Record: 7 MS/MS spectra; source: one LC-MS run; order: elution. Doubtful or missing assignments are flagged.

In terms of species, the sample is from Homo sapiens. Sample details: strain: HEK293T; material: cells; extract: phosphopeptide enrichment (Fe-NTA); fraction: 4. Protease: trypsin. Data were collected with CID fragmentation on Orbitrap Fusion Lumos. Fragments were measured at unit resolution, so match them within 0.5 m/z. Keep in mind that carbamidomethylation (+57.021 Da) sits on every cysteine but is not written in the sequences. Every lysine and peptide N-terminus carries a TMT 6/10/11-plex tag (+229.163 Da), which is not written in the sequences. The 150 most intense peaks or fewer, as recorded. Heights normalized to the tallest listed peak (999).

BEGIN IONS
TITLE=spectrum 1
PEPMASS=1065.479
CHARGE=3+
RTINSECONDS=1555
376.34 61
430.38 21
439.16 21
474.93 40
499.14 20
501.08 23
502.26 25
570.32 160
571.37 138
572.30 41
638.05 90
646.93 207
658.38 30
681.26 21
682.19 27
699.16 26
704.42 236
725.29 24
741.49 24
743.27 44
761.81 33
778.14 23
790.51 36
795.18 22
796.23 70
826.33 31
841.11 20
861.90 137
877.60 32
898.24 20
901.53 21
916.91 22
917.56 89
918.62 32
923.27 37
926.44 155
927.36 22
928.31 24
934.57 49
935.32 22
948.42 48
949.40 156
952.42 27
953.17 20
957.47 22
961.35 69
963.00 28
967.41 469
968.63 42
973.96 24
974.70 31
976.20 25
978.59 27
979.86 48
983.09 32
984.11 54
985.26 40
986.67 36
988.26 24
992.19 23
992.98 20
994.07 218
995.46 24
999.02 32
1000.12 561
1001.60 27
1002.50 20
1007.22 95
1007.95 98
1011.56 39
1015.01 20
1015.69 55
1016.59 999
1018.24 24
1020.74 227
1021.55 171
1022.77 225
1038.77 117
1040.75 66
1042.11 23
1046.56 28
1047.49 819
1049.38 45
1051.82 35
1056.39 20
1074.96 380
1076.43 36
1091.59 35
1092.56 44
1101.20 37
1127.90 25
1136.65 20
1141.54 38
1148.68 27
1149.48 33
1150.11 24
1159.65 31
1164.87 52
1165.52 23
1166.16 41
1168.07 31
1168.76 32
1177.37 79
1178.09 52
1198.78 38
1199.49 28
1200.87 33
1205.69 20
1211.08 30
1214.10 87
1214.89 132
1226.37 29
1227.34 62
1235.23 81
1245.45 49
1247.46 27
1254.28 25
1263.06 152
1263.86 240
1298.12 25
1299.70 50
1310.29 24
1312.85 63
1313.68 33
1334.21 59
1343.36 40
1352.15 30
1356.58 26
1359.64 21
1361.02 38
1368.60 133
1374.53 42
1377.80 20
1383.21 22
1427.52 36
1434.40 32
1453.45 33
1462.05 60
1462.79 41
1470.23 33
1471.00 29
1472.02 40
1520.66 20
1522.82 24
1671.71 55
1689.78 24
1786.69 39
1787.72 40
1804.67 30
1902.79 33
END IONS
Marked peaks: 376.34 = y1; 430.38 = b2; 646.93 = y8^2; 704.42 = y9^2; 790.51 = y3; 861.90 = y12^2; 877.60 = y4; 917.56 = y13-H2O^2; 926.44 = y13^2; 1074.96 = b17-H3PO4^2; 1235.23 = y18^2; 1245.45 = b9-H3PO4; 1343.36 = b9; 1522.82 = y10; 1689.78 = b13-H3PO4; 1804.67 = b14-H3PO4; 1902.79 = b14
Best match: LSS[+79.9663]EDEEEDEAEDDQSEASGKK (confidence 0.60) / LS[+79.9663]SEDEEEDEAEDDQSEASGKK (confidence 0.35)
The fragments leave the site open.
Protein match: Neuroguidin (NGDN, Q8NEJ9); Protein's organism: Homo sapiens

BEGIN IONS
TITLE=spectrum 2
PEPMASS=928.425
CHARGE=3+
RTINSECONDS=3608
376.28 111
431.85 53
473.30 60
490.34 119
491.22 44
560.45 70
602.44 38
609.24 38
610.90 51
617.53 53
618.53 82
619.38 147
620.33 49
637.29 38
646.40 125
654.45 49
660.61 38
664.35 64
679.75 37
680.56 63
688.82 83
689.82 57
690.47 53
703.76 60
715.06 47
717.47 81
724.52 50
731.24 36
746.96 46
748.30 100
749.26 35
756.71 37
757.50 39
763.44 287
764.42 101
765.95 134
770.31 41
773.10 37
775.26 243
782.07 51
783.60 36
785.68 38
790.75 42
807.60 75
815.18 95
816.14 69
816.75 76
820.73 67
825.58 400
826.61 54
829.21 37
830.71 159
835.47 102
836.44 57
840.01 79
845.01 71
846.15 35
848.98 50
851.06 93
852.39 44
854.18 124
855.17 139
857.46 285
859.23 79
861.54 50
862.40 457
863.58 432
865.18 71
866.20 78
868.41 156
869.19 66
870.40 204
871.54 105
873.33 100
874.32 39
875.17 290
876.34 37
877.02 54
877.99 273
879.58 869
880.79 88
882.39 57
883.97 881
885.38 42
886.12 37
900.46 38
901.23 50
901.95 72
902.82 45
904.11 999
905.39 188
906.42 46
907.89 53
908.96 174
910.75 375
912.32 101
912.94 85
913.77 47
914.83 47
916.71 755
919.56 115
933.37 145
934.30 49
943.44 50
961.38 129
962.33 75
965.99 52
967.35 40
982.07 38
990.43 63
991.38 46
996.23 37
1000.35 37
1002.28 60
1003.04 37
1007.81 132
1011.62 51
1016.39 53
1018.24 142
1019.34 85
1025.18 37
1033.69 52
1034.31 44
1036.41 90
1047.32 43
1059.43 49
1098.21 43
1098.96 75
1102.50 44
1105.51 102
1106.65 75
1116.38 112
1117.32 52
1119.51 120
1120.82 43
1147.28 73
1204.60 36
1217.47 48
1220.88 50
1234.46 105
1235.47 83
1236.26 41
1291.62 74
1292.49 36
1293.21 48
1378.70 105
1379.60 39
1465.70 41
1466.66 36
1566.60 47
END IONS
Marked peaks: 376.28 = y1; 490.34 = y2; 491.22 = y2 isotope; 619.38 = y3; 620.33 = y3 isotope; 646.40 = b11^2 or b4-H2O; 664.35 = b4; 748.30 = y4; 749.26 = y4 isotope; 763.44 = b5; 764.42 = b5 isotope; 775.26 = y13^2; 825.58 = b15-H2O^2; 835.47 = y5; 836.44 = y5 isotope; 862.40 = b6; 912.32 = y17-H3PO4^2; 933.37 = b7; 934.30 = b7 isotope; 961.38 = y17^2 or y7-H3PO4; 990.43 = b8; 991.38 = b8 isotope; 1059.43 = y7; 1105.51 = b9; 1106.65 = b9 isotope; 1116.38 = y8; 1117.32 = y8 isotope; 1119.51 = y9-H3PO4; 1217.47 = y9; 1234.46 = b10; 1235.47 = b10 isotope; 1291.62 = b11; 1292.49 = b11 isotope; 1378.70 = b12; 1379.60 = b12 isotope; 1465.70 = b13; 1466.66 = b13 isotope
Best match: ADFTVVAGDEGSSTTGGS[+79.9663]SEENK (confidence 0.30) / ADFTVVAGDEGSSTT[+79.9663]GGSSEENK (confidence 0.30) / ADFTVVAGDEGSS[+79.9663]TTGGSSEENK (confidence 0.15) / ADFTVVAGDEGSST[+79.9663]TGGSSEENK (confidence 0.15)
The fragments leave the site open.
Protein match: DNA ligase 3 (LIG3, P49916); Protein's organism: Homo sapiens

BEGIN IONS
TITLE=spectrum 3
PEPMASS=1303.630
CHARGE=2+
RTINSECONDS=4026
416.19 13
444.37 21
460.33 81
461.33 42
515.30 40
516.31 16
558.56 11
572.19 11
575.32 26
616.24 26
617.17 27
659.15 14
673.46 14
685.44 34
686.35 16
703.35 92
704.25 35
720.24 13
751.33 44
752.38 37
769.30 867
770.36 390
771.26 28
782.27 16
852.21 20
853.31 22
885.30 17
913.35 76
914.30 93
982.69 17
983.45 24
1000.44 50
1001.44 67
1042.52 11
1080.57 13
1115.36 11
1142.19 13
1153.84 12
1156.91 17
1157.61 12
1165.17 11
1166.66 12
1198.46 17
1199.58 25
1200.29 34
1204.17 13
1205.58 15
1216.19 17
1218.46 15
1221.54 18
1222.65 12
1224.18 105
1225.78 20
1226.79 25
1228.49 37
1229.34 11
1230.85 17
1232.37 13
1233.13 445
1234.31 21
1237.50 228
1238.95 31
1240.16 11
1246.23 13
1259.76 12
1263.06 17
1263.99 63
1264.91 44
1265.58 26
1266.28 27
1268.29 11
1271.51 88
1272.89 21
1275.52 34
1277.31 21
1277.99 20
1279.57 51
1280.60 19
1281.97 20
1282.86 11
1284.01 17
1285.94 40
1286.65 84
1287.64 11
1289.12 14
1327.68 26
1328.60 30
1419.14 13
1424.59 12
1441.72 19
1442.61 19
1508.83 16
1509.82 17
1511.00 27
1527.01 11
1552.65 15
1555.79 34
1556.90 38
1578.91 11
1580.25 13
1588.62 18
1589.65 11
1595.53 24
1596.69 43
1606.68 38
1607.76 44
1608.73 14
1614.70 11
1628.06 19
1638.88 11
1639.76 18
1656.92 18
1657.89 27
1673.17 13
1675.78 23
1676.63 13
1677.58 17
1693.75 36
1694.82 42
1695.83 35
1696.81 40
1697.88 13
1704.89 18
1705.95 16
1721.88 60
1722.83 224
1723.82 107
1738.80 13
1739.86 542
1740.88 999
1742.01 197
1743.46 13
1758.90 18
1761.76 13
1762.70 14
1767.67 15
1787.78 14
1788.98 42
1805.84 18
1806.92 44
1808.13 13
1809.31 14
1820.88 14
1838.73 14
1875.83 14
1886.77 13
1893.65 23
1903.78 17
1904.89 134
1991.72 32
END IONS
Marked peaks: 444.37 = b2; 460.33 = y4; 515.30 = b3; 516.31 = b3 isotope; 575.32 = y5; 616.24 = b4; 685.44 = b5-H2O; 686.35 = b5-H2O isotope; 703.35 = b5; 704.25 = b5 isotope; 751.33 = y7-H2O; 769.30 = y7; 770.36 = y7 isotope; 913.35 = b7; 1000.44 = b8; 1279.57 = y11; 1280.60 = y11 isotope; 1327.68 = b11; 1555.79 = b13; 1556.90 = b13 isotope; 1606.68 = y14; 1607.76 = y14 isotope; 1675.78 = y15-H2O; 1676.63 = y15-H2O isotope; 1693.75 = y15; 1694.82 = y15 isotope; 1739.86 = b15-H3PO4; 1806.92 = y16
Best match: DVATSPISPTENNTT[+79.9663]PPDALTR (confidence 0.98)
PTMs: phosphorylation on T15; Theoretical neutral mass: 2605.2475 Da; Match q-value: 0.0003; Protein match: Serine/threonine-protein kinase PAK 1 (PAK1, Q13153); Protein's organism: Homo sapiens; Order not shown by the fragments: D1-V2, P9-E11, T14-T15, A19-R22

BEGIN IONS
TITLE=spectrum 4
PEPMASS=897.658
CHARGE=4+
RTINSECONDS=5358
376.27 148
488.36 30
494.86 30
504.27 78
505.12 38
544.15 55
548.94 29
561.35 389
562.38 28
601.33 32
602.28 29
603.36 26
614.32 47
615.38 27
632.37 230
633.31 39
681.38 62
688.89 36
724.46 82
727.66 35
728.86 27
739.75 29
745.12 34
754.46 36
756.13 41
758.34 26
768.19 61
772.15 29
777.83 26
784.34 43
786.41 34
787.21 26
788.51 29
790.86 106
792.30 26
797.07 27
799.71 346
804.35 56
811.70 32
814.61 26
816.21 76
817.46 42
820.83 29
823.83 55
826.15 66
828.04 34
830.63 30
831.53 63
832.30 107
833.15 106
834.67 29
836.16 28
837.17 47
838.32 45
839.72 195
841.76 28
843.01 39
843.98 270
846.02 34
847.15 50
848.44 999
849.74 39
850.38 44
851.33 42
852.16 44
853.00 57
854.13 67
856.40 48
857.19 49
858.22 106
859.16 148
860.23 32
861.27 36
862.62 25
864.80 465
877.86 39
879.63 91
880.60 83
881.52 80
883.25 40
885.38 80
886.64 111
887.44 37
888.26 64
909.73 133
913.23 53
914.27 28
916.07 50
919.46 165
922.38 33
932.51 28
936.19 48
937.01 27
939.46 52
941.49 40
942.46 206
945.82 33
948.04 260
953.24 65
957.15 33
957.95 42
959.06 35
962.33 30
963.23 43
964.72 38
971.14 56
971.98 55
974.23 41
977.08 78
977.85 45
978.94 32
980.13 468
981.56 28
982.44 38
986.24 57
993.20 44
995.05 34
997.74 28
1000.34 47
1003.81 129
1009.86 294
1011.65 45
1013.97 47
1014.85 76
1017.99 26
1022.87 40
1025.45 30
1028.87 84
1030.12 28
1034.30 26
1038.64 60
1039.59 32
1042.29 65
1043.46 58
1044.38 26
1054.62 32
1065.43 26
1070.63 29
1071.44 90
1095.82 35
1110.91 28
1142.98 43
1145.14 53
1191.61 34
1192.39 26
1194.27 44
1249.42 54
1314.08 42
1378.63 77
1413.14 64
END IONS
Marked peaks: 376.27 = y1; 504.27 = y2; 561.35 = y3; 562.38 = y3 isotope; 632.37 = y4; 633.31 = y4 isotope; 724.46 = b12^2; 832.30 = y6; 848.44 = y21^3; 1071.44 = y17^2
Best match: DSQGLLDSSLMAS[+79.9663]GTASRS[+79.9663]EDEESLAGQK (confidence 0.10) / DS[+79.9663]QGLLDSSLMASGTASRS[+79.9663]EDEESLAGQK (confidence 0.10) / DSQGLLDSSLMAS[+79.9663]GTAS[+79.9663]RSEDEESLAGQK (confidence 0.05) / DS[+79.9663]QGLLDSSLMASGTAS[+79.9663]RSEDEESLAGQK (confidence 0.05)
The fragments leave the site open.

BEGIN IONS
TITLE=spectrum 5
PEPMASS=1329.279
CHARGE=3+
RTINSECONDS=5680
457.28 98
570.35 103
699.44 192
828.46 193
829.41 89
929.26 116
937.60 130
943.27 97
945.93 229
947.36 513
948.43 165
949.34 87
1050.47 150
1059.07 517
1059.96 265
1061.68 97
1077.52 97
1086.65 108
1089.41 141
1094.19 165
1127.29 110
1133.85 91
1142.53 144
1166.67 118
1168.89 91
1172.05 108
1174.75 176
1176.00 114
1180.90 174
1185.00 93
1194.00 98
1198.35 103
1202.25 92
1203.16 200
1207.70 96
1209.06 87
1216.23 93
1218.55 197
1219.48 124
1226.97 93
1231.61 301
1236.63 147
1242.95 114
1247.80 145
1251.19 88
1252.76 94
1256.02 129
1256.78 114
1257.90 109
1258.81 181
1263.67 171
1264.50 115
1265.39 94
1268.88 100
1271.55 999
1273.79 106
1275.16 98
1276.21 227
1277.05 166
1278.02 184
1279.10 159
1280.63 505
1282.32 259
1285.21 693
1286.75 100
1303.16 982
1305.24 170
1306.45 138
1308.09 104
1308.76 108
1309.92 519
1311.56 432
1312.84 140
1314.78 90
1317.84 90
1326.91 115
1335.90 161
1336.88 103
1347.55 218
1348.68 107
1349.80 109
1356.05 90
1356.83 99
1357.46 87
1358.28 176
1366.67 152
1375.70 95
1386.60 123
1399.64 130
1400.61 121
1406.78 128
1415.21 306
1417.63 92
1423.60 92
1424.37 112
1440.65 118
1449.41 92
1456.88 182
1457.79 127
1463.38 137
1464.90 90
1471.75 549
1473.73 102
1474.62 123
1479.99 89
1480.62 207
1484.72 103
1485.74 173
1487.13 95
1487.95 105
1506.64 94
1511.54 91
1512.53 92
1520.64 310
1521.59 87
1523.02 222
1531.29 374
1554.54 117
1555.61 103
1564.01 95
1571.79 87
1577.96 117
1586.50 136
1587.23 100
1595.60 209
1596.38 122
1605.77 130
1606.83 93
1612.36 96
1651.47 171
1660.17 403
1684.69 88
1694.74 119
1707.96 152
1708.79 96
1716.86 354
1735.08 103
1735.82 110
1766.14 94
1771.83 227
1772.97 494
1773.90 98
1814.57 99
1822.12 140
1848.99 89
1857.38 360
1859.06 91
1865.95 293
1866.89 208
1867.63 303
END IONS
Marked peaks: 457.28 = b2; 570.35 = b3; 699.44 = b4; 828.46 = b5; 829.41 = b5 isotope; 945.93 = y17^2; 947.36 = y9; 948.43 = y9 isotope; 1059.07 = y19^2; 1077.52 = b16-H3PO4^2; 1142.53 = y20^2 or b17-H3PO4^2; 1174.75 = y11; 1218.55 = b8; 1219.48 = b8 isotope; 1271.55 = b31^3 or y23-H3PO4^2; 1285.21 = b19^2; 1347.55 = b9; 1348.68 = b9 isotope; 1406.78 = b21^2; 1417.63 = y13; 1449.41 = y25^2; 1474.62 = y14; 1484.72 = b10; 1520.64 = b23^2; 1571.79 = b11; 1605.77 = y15; 1606.83 = y15 isotope; 1612.36 = b25^2; 1771.83 = b13-H3PO4; 1772.97 = y31-H3PO4^2; 1822.12 = y31^2; 1857.38 = b31-H3PO4^2
Best match: NLLEENFEEHSMS[+79.9663]PEREMGNENIPSTVSTISR (confidence 0.90) / NLLEENFEEHS[+79.9663]MSPEREMGNENIPSTVSTISR (confidence 0.05)
The fragments leave the site open.
PTMs: phosphorylation on S13; Theoretical neutral mass: 3984.8074 Da; Protein match: Breast cancer type 1 susceptibility protein (BRCA1, P38398); Protein's organism: Homo sapiens; Order not shown by the fragments: N6-F7, M12-S13, P14-E15, R16-E17, N20-E21, N22-I23, P24-S25, T26-R32

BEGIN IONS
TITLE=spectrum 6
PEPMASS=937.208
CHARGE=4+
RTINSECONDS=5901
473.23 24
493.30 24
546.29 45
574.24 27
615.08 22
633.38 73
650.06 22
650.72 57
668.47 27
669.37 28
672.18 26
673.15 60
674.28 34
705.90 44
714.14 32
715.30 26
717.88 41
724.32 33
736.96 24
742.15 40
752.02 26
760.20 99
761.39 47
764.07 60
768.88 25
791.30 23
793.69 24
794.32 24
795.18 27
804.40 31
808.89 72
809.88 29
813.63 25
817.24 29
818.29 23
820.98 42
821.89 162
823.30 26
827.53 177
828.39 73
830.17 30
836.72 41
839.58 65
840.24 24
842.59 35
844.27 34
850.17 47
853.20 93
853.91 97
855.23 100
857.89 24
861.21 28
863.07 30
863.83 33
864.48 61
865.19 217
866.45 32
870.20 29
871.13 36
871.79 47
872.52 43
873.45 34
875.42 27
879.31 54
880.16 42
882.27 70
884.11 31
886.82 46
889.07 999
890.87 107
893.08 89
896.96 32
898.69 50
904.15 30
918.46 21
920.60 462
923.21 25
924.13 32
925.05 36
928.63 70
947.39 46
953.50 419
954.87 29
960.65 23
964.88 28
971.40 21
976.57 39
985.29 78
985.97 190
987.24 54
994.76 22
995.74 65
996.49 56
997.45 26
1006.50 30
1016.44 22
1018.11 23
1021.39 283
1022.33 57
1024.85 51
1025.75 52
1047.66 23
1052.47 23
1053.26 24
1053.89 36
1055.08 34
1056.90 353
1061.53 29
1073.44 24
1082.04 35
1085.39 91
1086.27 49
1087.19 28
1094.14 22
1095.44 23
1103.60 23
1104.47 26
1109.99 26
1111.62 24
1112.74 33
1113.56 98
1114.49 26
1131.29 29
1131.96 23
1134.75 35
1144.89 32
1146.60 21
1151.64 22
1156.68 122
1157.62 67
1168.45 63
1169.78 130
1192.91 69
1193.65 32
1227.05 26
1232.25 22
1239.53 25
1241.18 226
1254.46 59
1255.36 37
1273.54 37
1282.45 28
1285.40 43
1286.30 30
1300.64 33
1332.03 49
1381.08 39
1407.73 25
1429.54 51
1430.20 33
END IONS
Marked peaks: 574.24 = b3; 760.20 = b5; 761.39 = b5 isotope; 794.32 = y6; 827.53 = y23^3; 853.20 = b14^2; 855.23 = y24-H3PO4^3; 865.19 = y15^2; 889.07 = b6 or b15^2; 920.60 = y25^3 or y26-H3PO4^3; 953.50 = y26^3; 985.97 = y17^2; 1021.39 = y18^2; 1056.90 = y19^2; 1085.39 = b8; 1086.27 = b8 isotope; 1113.56 = y20^2; 1156.68 = y21^2; 1168.45 = b9-H3PO4
Best match: QDTVSEPVT[+79.9663]PASLAALQSDVQPVGHDYVEEVR (confidence 0.90) / QDTVSEPVTPAS[+79.9663]LAALQSDVQPVGHDYVEEVR (confidence 0.10)
The fragments leave the site open.
PTMs: phosphorylation on T9; Theoretical neutral mass: 3744.8087 Da; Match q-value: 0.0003; Protein match: Zinc finger RNA-binding protein (ZFR, Q96KR1); Protein's organism: Homo sapiens; Order not shown by the fragments: Q1-T3, V4-S5, P7-V8, P10-A11, L16-Q17, S18-D26, Y27-R32

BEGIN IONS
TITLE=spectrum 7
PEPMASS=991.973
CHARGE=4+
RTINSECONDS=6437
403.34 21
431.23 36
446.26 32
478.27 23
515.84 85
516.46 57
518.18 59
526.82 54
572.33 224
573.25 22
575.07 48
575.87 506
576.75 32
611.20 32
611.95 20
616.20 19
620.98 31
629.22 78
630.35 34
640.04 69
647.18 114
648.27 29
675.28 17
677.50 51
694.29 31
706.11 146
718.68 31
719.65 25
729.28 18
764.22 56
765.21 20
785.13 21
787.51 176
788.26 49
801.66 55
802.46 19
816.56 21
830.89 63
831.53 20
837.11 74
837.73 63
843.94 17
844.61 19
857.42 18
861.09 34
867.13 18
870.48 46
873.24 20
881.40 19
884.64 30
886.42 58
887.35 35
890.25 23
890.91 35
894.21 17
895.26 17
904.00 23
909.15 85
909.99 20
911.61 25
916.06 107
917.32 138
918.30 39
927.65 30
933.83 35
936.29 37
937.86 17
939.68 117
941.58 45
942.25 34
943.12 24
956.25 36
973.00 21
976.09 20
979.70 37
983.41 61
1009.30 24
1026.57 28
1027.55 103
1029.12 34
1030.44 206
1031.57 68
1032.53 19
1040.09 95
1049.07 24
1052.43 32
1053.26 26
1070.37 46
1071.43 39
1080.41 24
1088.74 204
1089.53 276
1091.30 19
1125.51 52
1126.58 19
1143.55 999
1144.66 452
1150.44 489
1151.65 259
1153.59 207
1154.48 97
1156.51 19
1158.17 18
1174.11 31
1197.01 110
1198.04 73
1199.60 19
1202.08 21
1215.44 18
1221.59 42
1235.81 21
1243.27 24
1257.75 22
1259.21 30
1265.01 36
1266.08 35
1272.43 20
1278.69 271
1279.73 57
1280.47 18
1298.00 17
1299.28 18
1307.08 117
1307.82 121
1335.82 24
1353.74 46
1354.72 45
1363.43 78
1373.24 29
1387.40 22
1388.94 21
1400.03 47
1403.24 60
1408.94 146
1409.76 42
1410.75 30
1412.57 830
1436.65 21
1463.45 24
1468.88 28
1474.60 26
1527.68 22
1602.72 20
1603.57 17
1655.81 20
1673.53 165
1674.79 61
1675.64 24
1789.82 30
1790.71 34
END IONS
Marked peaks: 446.26 = y4; 515.84 = b8^2; 572.33 = b9^2; 575.87 = y10^2; 706.11 = b12^2; 787.51 = b13^2; 788.26 = b6; 886.42 = y8; 887.35 = y8 isotope; 917.32 = b7; 918.30 = b7 isotope; 1030.44 = b8; 1031.57 = b8 isotope; 1040.09 = y20^2; 1052.43 = y10-H3PO4; 1053.26 = y10-H3PO4 isotope; 1088.74 = y21^2; 1125.51 = b9-H2O; 1126.58 = b9-H2O isotope; 1143.55 = b9; 1144.66 = b9 isotope; 1150.44 = y10; 1197.01 = y23^2; 1221.59 = y11; 1265.01 = b22^2; 1307.08 = y25^2; 1353.74 = b11; 1354.72 = b11 isotope; 1436.65 = y14; 1789.82 = b15; 1790.71 = b15 isotope
Best match: EGSLGDELLPLGYSEPEQQEGASAGAPS[+79.9663]PTLELASR (confidence 0.95)
PTMs: phosphorylation on S28; Theoretical neutral mass: 3963.8830 Da; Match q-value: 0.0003; Protein match: BTB/POZ domain-containing protein KCTD12 (KCTD12, Q96CX2); Protein's organism: Homo sapiens; Order not shown by the fragments: E1-D6, P10-L11, S14-E15, E17-A22, S23-G25, P27-S28, P29-E32, L33-R36